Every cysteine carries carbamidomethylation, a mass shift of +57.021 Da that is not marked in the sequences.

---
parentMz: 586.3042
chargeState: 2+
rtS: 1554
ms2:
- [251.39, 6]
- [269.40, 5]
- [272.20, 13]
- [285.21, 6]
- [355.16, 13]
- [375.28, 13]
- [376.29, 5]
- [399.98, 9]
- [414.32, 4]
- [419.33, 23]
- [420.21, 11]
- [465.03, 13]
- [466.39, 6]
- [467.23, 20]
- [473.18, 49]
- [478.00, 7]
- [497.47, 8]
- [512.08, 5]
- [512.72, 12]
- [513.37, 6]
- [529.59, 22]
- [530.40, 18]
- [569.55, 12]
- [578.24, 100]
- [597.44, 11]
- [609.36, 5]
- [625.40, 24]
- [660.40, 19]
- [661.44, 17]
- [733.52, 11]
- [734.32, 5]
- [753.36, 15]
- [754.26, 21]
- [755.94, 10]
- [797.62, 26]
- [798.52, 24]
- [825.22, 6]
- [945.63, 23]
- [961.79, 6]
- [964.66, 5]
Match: NIFHLQPM(+15.99)R (0.45); alternatively NLFHLQPM(+15.99)R (0.45); alternatively NIFHLQP(+15.99)MR (0.05)
Ion assignments for the first candidate: b3 at 375.28 | b3 M+1 at 376.29 | y3 at 419.33 | y7 2+ at 473.18 | y8 2+ at 529.59 | p-NH3 2+ at 578.24 | a5 at 597.44 | b5 at 625.40 | y5 at 660.40 | b6 at 753.36 | y6 at 797.62

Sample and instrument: Taxonomy: Arabidopsis thaliana. Recombinant protein incubated with ATP, separated by SDS-PAGE, in-gel tryptic digestion, LC-MS/MS on an LTQ Orbitrap. Conditions of this sample: material: recombinant phototropin2 protein. For digestion, trypsin was used. Instrument: LTQ Orbitrap (fragmentation by CID). Fragment masses are of low resolution, good to about 0.5 m/z.